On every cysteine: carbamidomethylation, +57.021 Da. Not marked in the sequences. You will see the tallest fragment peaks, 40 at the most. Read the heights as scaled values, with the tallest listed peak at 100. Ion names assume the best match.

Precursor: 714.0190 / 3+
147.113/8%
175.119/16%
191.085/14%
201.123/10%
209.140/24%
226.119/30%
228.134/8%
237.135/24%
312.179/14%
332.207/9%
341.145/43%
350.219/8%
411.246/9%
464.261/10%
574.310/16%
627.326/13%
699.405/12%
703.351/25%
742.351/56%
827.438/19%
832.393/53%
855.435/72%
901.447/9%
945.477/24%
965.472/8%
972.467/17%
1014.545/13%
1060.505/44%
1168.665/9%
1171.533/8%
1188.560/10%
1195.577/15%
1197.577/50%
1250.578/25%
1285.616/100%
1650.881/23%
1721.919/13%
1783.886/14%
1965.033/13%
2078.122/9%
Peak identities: y1 +R at 175.12, y2 +H at 312.18, y3 +V at 411.25, y4 +Y at 574.31, y5 +E at 703.35, y6 +E at 832.39, y7 +I at 945.48, y8 +D at 1060.51, y9 +Q at 1188.56, y10 +P at 1285.62, b2 +HV at 237.14, b3 +I at 350.22, b4 +N at 464.26, b5 +Y at 627.33, b6 +D at 742.35, b7 +L at 855.44, b10 +PQD at 1195.58, y9-NH3 at 1171.53, b3-H2O at 332.21, a2 at 209.14, a7 at 827.44, internal PQ at 226.12, internal IN at 228.13, internal PQD at 341.15
ID: HVINYDLPQDIEEYVHR
Match confidence: confident
Not ruled out: none
Modified residues: none
Theoretical neutral mass: 2139.0385 Da
Mass error: -1.6 ppm
Share of listed intensity explained: 73%
Cleavages seen: 15 of 16
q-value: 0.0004
Order not shown by the fragments: H1-V2

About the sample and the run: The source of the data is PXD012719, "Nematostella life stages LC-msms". Sample from Nematostella vectensis. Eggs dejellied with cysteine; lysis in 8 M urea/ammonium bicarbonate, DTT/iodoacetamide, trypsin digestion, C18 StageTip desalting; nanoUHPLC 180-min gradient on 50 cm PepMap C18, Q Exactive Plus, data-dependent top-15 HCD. Enzymatic digestion was performed using trypsin. Multiply charged fragments may be listed at their singly charged m/z, since the data were charge-deconvoluted.